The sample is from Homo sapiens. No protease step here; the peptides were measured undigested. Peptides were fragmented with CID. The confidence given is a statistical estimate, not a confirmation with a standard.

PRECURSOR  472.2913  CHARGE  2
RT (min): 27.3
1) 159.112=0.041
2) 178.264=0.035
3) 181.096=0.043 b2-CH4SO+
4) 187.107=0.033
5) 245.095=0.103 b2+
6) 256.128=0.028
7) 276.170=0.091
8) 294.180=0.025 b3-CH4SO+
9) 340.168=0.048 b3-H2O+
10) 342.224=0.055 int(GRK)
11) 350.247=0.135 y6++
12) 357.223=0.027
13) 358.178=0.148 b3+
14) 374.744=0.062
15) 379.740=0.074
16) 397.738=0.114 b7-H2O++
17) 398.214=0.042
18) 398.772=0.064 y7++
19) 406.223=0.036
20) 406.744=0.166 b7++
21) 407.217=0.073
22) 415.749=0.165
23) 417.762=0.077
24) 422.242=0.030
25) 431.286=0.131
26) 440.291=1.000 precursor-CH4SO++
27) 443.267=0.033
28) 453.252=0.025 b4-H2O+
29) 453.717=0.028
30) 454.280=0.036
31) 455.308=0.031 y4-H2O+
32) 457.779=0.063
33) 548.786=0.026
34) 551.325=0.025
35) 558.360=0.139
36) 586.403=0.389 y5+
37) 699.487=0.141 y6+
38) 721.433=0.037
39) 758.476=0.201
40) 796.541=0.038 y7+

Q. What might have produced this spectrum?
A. M(+15.99)PIIGRKI (0.99)

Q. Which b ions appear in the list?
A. b2, b3 and b7.